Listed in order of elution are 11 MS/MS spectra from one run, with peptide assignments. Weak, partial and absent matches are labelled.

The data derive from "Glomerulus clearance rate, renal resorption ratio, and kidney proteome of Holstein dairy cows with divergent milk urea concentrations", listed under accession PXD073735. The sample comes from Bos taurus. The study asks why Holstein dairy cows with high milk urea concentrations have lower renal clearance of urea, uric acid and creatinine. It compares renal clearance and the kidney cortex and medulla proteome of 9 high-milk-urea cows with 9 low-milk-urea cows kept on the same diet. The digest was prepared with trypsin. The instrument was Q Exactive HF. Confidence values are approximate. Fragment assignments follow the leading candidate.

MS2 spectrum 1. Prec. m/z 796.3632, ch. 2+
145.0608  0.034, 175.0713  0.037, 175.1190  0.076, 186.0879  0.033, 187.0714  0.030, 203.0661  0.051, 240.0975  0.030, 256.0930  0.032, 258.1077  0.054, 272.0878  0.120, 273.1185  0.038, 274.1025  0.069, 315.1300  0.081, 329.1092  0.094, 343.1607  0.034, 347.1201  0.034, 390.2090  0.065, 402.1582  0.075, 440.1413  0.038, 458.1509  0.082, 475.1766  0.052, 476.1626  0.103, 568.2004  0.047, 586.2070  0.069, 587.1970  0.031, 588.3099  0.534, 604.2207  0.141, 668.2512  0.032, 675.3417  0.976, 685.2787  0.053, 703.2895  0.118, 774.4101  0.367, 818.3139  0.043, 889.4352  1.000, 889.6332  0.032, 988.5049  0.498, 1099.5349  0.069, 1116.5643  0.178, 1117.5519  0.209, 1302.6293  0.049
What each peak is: y1 (175.1190) | y3 (390.2090) | y5 (588.3099) | y6 (675.3417) | y7 (774.4101) | y8 (889.4352) | y9 (988.5049) | y10 (1116.5643) | y12 (1302.6293) | b2 (203.0661) | b4 (347.1201) | b5 (476.1626) | b6 (604.2207) | b7 (703.2895) | b8 (818.3139) | y10-NH3 (1099.5349) | b3-H2O (272.0878) | b4-H2O (329.1092) | b5-H2O (458.1509) | b6-H2O (586.2070) | b6-NH3 (587.1970) | b7-H2O (685.2787) | a2 (175.0713) | int(SG) (145.0608) | int(GQ[+0.9840]) (187.0714) | int(SGQ[+0.9840]-H2O) (256.0930) | int(Q[+0.9840]Q) (258.1077) | int(SGQ[+0.9840]) (274.1025) | int(GQ[+0.9840]Q) (315.1300) | int(QVD) (343.1607)
Candidate: DSSGQ[+0.9840]QVDVSPTSQR
Confidence: likely, 65%
Other candidates: DSSGQQ[+0.9840]VDVSPTSQR, long shot, 30%
These differ only in where the modification sits.

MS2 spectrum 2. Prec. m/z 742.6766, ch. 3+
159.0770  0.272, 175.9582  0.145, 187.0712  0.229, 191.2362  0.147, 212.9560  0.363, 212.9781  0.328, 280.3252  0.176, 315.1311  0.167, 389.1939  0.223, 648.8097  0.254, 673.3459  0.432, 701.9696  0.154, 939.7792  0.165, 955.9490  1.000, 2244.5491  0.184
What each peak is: y7 (673.3459) | y14 2+ (648.8097) | y20 2+ (955.9490) | b2 (187.0712) | b3 (315.1311) | a2 (159.0770) | int(PPGH) (389.1939)
Candidate: GEQPPGHPEPGGPGEEPVSGDAK at M+1
Confidence: toss-up, 60%
Other candidates: something else, toss-up, 40%

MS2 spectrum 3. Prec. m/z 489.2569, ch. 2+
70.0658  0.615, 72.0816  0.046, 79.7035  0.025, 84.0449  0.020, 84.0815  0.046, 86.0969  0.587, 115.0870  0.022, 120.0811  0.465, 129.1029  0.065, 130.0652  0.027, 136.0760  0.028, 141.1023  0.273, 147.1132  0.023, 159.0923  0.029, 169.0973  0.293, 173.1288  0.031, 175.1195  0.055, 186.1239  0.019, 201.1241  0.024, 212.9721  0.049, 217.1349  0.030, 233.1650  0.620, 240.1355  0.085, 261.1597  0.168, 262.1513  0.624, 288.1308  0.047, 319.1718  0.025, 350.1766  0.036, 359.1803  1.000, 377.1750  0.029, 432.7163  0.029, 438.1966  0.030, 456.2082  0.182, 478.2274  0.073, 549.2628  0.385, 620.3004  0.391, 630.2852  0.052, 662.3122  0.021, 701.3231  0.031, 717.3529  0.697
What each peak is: y1 (175.1195) | y2 (262.1513) | y3 (377.1750) | y4 (478.2274) | y5 (549.2628) | y6 (620.3004) | y7 (717.3529) | y7 2+ (359.1803) | y8 2+ (432.7163) | b2 (261.1597) | y7-H2O 2+ (350.1766) | a2 (233.1650) | int(PA-CO) (141.1023) | int(PA) (169.0973) | int(PAA) (240.1355) | int(PAATD) (456.2082) | imm P (70.0658) | imm L/I (86.0969) | imm F (120.0811)
Candidate: IFPAATDSR
Confidence: near certain, 99%
Molecular formula: C43H68N12O14; Theoretical neutral mass: 976.4978 Da

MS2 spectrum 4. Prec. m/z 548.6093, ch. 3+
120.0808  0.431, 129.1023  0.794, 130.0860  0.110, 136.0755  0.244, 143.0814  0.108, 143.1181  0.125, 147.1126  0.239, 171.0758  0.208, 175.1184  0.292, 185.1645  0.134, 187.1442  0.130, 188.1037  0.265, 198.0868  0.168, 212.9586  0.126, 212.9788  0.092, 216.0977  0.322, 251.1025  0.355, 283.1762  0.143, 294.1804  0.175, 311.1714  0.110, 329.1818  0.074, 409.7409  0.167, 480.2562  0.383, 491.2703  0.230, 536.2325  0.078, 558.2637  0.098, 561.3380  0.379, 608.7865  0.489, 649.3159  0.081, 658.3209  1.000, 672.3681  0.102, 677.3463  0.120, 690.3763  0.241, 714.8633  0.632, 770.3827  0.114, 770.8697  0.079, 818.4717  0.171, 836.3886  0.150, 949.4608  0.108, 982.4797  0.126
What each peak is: y1 (175.1184) | y4 (480.2562) | y9 2+ (558.2637) | y10 2+ (608.7865) | y11 2+ (658.3209) | y12 2+ (714.8633) | b2 (216.0977) | b3 (329.1818) | y11-H2O 2+ (649.3159) | b2-H2O (198.0868) | b3-H2O (311.1714) | a2 (188.1037) | int(SY) (251.1025) | imm F (120.0808) | imm Y (136.0755)
Candidate: NTIVTSYNRN[+0.9840]FTGR
Confidence: likely, 75%
Other candidates: NTIVTSYN[+0.9840]RNFTGR, long shot, 10%
These differ only in where the modification sits.

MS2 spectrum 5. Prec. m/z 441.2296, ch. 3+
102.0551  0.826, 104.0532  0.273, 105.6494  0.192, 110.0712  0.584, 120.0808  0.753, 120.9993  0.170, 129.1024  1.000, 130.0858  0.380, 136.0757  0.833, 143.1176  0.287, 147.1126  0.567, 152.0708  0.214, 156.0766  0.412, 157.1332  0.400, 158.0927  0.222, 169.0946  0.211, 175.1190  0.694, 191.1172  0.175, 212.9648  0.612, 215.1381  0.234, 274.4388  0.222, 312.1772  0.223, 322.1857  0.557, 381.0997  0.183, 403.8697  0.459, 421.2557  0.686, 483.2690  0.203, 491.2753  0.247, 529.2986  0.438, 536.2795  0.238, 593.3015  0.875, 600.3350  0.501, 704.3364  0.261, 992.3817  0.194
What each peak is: y1 (175.1190) | y2 (322.1857) | y3 (421.2557) | y4 (536.2795) | y5 (593.3015) | b5 (529.2986) | b6 (600.3350) | y1-NH3 (158.0927) | y6-H2O (704.3364) | imm E (102.0551) | imm F (120.0808)
Candidate: KTLADAEGDVFR
Confidence: near certain, 99%
Molecular formula: C57H92N16O20; Theoretical neutral mass: 1320.6674 Da

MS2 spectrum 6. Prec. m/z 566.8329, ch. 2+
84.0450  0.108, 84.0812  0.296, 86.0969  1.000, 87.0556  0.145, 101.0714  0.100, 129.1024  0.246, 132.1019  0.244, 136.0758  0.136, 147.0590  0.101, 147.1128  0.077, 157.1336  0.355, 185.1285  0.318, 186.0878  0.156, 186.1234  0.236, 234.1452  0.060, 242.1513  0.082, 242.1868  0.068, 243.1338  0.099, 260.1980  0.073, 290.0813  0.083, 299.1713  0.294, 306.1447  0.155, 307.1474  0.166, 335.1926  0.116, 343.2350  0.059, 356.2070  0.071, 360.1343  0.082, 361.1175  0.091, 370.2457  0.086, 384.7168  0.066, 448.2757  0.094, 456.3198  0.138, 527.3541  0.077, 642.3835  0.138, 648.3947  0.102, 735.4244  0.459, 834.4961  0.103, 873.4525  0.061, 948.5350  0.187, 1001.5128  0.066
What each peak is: y1 (147.1128) | y2 (234.1452) | y3 (335.1926) | y4 (448.2757) | y6 (648.3947) | y7 (735.4244) | y8 (834.4961) | y9 (948.5350) | b2 (185.1285) | b3 (299.1713) | y1-H2O (129.1024) | a2 (157.1336) | int(AN) (186.0878) | imm K-NH3 (84.0812) | imm L/I (86.0969) | imm N (87.0556)
Candidate: LANVSTVLTSK
Confidence: near certain, 99%
Molecular formula: C49H89N13O17; Theoretical neutral mass: 1131.6499 Da

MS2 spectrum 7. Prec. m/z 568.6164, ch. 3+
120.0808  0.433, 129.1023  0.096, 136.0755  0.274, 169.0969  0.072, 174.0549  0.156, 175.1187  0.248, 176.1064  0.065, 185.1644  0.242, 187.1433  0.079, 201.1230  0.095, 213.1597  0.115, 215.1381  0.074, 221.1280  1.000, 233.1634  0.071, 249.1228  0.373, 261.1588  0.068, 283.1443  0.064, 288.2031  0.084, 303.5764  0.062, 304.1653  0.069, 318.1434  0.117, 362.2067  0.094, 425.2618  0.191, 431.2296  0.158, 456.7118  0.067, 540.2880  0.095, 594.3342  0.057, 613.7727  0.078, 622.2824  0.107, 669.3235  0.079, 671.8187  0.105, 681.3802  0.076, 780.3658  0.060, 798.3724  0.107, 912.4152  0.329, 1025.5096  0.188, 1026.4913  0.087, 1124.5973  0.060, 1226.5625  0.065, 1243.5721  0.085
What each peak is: y1 (175.1187) | y2 (288.2031) | y3 (425.2618) | y4 (540.2880) | y5 (669.3235) | y6 (798.3724) | y7 (912.4152) | y7 2+ (456.7118) | y9 (1243.5721) | y9 2+ (622.2824) | y10 2+ (671.8187) | b2 (249.1228) | b3 (362.2067) | y6-H2O (780.3658) | y9-NH3 2+ (613.7727) | a2 (221.1280) | int(LV-CO) (185.1644) | int(LV) (213.1597) | int(FL-CO) (233.1634) | int(FL) (261.1588) | int(VW[+31.9898]) (318.1434) | int(LVW[+31.9898]) (431.2296) | imm F (120.0808)
Candidate: TFLVW[+31.9898]INEEDHLR
Confidence: very likely, 90%
Molecular formula: C77H114N20O24; Theoretical neutral mass: 1702.8315 Da

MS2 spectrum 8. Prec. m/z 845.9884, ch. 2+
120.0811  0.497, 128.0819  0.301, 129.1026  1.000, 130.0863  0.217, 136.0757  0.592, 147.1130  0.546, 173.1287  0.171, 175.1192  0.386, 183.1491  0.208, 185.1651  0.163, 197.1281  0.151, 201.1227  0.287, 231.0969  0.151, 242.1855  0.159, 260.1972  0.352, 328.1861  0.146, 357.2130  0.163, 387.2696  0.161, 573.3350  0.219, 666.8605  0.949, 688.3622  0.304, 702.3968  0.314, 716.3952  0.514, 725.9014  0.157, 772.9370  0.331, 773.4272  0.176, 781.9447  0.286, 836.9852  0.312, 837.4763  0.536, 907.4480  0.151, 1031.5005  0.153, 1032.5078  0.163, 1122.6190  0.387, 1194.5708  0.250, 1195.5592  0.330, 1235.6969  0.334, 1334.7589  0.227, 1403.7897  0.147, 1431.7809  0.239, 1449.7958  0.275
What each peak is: y1 (147.1130) | y2 (260.1972) | y10 (1122.6190) | y11 (1235.6969) | y12 (1334.7589) | y13 (1449.7958) | y14 2+ (781.9447) | b2 (242.1855) | b3 (357.2130) | b8 (907.4480) | b12 2+ (666.8605) | b13 (1431.7809) | b13 2+ (716.3952) | b14 2+ (772.9370) | y1-H2O (129.1026) | y1-NH3 (130.0863) | y14-NH3 2+ (773.4272) | a13 (1403.7897) | p-H2O 2+ (836.9852) | p-NH3 2+ (837.4763) | int(LS-CO) (173.1287) | int(LS) (201.1227) | int(LDV) (328.1861)
Candidate: KLDVLSNDLVVNVLK with a sodium ion in place of a proton (+21.982 Da); the site is not settled
Confidence: very likely, 90%

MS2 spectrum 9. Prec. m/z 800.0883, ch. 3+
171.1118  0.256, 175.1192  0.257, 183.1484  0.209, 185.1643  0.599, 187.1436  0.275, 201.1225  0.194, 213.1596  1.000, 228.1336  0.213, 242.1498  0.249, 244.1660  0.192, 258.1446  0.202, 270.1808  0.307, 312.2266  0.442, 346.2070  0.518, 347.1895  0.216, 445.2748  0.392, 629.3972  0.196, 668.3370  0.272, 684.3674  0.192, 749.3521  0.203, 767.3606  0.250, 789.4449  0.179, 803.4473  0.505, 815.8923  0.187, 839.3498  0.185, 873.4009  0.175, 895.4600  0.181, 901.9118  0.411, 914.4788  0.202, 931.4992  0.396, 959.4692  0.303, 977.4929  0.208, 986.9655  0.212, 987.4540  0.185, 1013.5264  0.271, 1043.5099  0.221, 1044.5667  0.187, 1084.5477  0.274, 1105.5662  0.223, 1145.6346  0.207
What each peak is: y3 (346.2070) | y4 (445.2748) | y6 (629.3972) | y7 (803.4473) | y8 (931.4992) | y9 (1044.5667) | y10 (1145.6346) | b7 (767.3606) | b9 (977.4929) | b10 (1105.5662) | y2-NH3 (258.1446) | y8-NH3 (914.4788) | b7-H2O (749.3521) | b12-H2O 2+ (668.3370)
Candidate: EAQLHTSPLQFTLQC[+71.0371]ALVAQK at M+1
Confidence: very likely, 95%
Molecular formula: C106H173N29O32S; Theoretical neutral mass: 2396.2522 Da

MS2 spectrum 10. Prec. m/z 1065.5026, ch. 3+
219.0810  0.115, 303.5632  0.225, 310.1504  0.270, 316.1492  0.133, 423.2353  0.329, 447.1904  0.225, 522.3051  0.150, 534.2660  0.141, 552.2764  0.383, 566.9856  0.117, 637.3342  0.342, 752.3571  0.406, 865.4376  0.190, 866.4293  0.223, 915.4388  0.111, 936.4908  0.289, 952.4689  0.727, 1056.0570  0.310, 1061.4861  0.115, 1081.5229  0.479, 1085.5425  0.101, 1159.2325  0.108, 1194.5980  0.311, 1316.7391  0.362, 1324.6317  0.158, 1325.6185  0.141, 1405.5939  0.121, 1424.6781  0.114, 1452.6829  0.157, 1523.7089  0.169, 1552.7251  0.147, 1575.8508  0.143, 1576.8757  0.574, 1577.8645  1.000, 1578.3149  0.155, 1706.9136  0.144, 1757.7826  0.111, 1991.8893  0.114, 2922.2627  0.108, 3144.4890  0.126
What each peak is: y3 (423.2353) | y4 (522.3051) | y5 (637.3342) | y6 (752.3571) | y7 (865.4376) | y8 (952.4689) | y9 (1081.5229) | y10 (1194.5980) | y12 (1452.6829) | y13 (1523.7089) | b2 (219.0810) | b4 (447.1904) | int(SLD) (316.1492)
Candidate: MSLDPADLTHDTTGLTAEELESLDDVFTR at M+2
Confidence: very likely, 90%
Molecular formula: C135H214N34O53S; Theoretical neutral mass: 3191.4816 Da

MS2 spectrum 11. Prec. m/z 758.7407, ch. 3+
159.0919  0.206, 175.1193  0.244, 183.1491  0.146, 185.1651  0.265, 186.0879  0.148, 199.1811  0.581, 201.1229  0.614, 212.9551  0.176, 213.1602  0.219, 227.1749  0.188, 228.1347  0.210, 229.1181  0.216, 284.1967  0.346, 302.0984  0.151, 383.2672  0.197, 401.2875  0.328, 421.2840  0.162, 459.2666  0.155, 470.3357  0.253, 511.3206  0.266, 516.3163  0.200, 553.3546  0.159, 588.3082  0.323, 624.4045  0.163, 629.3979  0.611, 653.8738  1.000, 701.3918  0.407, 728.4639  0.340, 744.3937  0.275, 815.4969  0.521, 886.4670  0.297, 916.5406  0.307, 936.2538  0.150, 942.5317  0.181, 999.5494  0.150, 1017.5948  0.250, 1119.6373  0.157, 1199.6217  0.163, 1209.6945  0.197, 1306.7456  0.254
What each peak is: y1 (175.1193) | y3 (401.2875) | y4 (516.3163) | y5 (629.3979) | y6 (728.4639) | y7 (815.4969) | y8 (916.5406) | y9 (1017.5948) | b2 (227.1749) | b3 (284.1967) | b5 (511.3206) | a2 (199.1811) | imm W (159.0919)
Candidate: LIGQVETWEAETTSVLDLLR at M+1
Confidence: near certain, 99%
Molecular formula: C101H165N25O34; Theoretical neutral mass: 2272.1951 Da